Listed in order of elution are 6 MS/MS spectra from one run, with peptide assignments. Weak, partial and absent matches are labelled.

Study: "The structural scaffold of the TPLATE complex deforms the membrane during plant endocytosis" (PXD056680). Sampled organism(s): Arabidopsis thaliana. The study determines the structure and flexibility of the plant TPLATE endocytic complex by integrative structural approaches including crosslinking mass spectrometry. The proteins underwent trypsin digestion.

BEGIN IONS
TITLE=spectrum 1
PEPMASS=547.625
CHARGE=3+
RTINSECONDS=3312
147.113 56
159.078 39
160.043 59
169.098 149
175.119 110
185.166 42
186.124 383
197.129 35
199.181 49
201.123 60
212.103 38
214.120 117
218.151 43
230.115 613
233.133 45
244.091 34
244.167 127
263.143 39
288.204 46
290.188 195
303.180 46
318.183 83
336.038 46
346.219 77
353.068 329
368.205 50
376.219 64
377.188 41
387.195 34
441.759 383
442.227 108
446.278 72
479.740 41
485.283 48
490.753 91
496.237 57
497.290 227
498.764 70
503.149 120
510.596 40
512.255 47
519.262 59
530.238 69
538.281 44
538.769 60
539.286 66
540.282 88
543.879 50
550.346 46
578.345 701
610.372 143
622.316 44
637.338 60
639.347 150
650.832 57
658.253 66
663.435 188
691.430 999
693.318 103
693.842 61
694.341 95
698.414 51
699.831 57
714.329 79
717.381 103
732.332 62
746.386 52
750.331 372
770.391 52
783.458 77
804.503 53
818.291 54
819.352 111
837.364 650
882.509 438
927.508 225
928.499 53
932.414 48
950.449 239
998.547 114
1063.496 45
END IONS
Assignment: (cam)-RGPPLIISGSDDGTAK
ID confidence: leaning, 70%
Ions assigned:
- y1+, 147.113
- y2+, 218.151
- y4+, 376.219
- y7+, 693.318
- y8+, 750.331
- y9+, 837.364
- y10+, 950.449
- y13++, 637.338
- b3+, 368.205
- b4++, 233.133
- b5+, 578.345
- b6+, 691.430
- b6++, 346.219
- b7+, 804.503
- b8++, 446.278
- y2-NH3+, 201.123
- y9-H2O+, 819.352
- a5+, 550.346
- a6+, 663.435
- internal GTA-H2O, 212.103
- internal GTA, 230.115

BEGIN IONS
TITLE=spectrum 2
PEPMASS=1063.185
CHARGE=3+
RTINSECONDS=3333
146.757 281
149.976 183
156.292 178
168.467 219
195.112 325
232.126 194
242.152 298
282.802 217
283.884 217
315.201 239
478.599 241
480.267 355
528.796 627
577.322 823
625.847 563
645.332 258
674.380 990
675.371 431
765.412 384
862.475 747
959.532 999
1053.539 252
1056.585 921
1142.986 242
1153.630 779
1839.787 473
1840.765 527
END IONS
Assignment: IQSESESSDSHPVVDNQPPPPPPPPQQPAK isolated at M+1
ID confidence: fairly confident, 90%
Ions assigned:
- y3+, 315.201
- y7+, 765.412
- y8+, 862.475
- y9+, 959.532
- y9++, 480.267
- y10+, 1056.585
- y10++, 528.796
- y11+, 1153.630
- y11++, 577.322
- y12++, 625.847
- y13++, 674.380
- b2+, 242.152
- b17+, 1839.787
- internal PP, 195.112
- internal PPPPQQ, 645.332

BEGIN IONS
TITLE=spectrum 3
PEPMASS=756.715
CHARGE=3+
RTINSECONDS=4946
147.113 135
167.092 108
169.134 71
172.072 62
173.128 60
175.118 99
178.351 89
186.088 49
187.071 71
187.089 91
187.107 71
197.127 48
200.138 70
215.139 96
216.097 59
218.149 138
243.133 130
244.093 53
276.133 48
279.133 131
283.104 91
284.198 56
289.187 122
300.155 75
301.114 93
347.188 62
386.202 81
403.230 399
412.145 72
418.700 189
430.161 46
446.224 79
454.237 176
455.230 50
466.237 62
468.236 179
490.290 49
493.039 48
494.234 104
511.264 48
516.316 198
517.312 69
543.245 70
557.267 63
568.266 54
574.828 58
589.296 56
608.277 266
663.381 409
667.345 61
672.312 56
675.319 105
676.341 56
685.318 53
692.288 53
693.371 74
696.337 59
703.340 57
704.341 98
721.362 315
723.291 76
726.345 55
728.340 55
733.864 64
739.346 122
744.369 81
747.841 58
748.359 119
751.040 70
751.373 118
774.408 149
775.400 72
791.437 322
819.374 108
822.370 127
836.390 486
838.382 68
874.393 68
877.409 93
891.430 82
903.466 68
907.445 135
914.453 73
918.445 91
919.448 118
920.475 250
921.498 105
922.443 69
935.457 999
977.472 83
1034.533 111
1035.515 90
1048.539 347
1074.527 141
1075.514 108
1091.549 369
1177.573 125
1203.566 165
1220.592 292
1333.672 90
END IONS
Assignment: LGEH(cam)NIDVLEGNEQFINAAK
ID confidence: leaning, 75%
Also possible: (cam)-LGEHNIDVLEGNEQFINAAK [doubtful, 10%]; LGE(cam)HNIDVLEGNEQFINAAK [doubtful, 5%]
Too few site-determining ions to place the modification firmly.
Ions assigned (first sequence):
- y1+, 147.113
- y2+, 218.149
- y3+, 289.187
- y4+, 403.230
- y5+, 516.316
- y6+, 663.381
- y7+, 791.437
- y8+, 920.475
- y9+, 1034.533
- y10+, 1091.549
- y11+, 1220.592
- y12+, 1333.672
- y12++, 667.345
- b3+, 300.155
- b4+, 494.234
- b5+, 608.277
- b6+, 721.362
- b7+, 836.390
- b7++, 418.700
- b8+, 935.457
- b8++, 468.236
- b9+, 1048.539
- b10+, 1177.573
- b10++, 589.296
- b13++, 739.346
- y2-H2O+, 200.138
- y4-NH3+, 386.202
- y7-NH3+, 774.408
- y8-NH3+, 903.466
- y10-NH3+, 1074.527
- y11-NH3+, 1203.566
- b6-NH3+, 704.341
- a4+, 466.237
- a6+, 693.371
- p-NH3+++, 751.040
- internal GN, 172.072
- internal NA, 186.088
- internal GE, 187.071
- internal LE-CO, 215.139
- internal NE-CO, 216.097
- internal LE, 243.133
- internal NE, 244.093
- internal QF, 276.133
- internal EGN-H2O, 283.104
- internal EGN, 301.114
- p-NH3+++ 13C, 751.373

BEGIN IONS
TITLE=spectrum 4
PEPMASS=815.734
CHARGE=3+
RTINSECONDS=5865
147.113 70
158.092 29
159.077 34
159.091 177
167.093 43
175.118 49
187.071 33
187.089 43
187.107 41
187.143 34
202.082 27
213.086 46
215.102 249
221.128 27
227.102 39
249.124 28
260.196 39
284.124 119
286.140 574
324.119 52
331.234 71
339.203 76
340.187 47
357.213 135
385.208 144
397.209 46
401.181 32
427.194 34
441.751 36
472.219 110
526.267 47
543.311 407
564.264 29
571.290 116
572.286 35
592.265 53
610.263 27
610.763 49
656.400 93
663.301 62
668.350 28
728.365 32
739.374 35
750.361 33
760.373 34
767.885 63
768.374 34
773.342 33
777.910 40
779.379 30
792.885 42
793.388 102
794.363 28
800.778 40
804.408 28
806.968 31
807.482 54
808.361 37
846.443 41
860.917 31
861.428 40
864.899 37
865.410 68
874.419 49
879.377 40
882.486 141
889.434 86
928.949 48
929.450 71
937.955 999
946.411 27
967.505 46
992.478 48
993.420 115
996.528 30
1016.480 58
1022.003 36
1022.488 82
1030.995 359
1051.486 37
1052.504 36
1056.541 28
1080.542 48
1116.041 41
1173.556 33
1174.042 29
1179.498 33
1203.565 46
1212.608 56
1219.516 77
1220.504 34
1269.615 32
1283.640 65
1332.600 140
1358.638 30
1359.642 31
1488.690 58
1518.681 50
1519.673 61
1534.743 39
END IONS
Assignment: VDAVWPGWGH(cam)ASENPELPDALK
ID confidence: fairly confident, 90%
Ions assigned:
- y1+, 147.113
- y2+, 260.196
- y3+, 331.234
- y5+, 543.311
- y6+, 656.400
- y8+, 882.486
- y8++, 441.751
- y9+, 996.528
- y11+, 1212.608
- y12+, 1283.640
- y13++, 739.374
- y14+, 1534.743
- y14++, 767.885
- y15++, 860.917
- y16++, 889.434
- y17++, 937.955
- y18++, 1030.995
- y19++, 1080.542
- y20++, 1116.041
- y21++, 1173.556
- b2+, 215.102
- b3+, 286.140
- b4+, 385.208
- b5+, 571.290
- b6+, 668.350
- y17-H2O++, 928.949
- y17-NH3++, 929.450
- y18-H2O++, 1022.003
- y18-NH3++, 1022.488
- b14-H2O++, 773.342
- a2+, 187.107
- a4+, 357.213
- internal AS, 159.077
- internal DA, 187.071
- internal PD, 213.086
- internal PE, 227.102
- internal PDA, 284.124
- internal PEL, 340.187
- internal LPDA, 397.209
- internal DAVW, 472.219
- internal PGWGH(cam), 592.265
- internal PGWGH(cam)A, 663.301
- Imm-W, 159.091

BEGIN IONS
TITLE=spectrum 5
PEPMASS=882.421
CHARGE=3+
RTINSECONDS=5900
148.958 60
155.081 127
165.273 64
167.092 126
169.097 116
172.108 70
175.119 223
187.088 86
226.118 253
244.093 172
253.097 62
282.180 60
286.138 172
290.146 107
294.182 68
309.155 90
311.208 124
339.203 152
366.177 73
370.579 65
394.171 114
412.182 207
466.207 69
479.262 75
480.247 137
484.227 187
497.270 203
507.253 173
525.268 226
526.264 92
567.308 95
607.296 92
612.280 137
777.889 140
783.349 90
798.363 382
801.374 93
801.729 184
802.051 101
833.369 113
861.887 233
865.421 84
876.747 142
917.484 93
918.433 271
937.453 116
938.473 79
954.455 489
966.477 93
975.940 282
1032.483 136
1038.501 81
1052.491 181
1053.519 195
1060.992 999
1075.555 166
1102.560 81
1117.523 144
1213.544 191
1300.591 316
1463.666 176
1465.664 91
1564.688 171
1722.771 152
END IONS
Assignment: GEGPAIGIDLGTTYSC(cam)VGVWQH(cam)DR
ID confidence: fairly confident, 90%
Ions assigned:
- y1+, 175.119
- y2+, 290.146
- y3+, 484.227
- y4+, 612.280
- y5+, 798.363
- y7+, 954.455
- y8+, 1053.519
- y9+, 1213.544
- y10+, 1300.591
- y11+, 1463.666
- y12+, 1564.688
- y13++, 833.369
- y14+, 1722.771
- y14++, 861.887
- y15++, 918.433
- y16++, 975.940
- y17++, 1032.483
- y18++, 1060.992
- y19++, 1117.523
- b3+, 244.093
- b5+, 412.182
- b6+, 525.268
- y18-NH3++, 1052.491
- b5-H2O+, 394.171
- b6-H2O+, 507.253
- a6+, 497.270
- p-NH3+++, 876.747
- internal GP, 155.081
- internal PA, 169.097
- internal GPA, 226.118
- internal PAI, 282.180
- internal GID, 286.138
- internal GPAI, 339.203

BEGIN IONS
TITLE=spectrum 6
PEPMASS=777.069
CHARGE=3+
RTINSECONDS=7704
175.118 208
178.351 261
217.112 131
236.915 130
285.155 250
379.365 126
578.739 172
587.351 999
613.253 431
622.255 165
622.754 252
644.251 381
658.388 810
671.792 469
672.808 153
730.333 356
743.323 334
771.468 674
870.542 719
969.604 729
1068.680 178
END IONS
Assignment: (cam)-VQDDEVGDGTTSVVVLAGELLR
ID confidence: doubtful, 35%
Ions assigned:
- y1+, 175.118
- y5+, 587.351
- y6+, 658.388
- y7+, 771.468
- y8+, 870.542
- y9+, 969.604
- y10+, 1068.680
- b2+, 285.155
- b5+, 644.251
- b6+, 743.323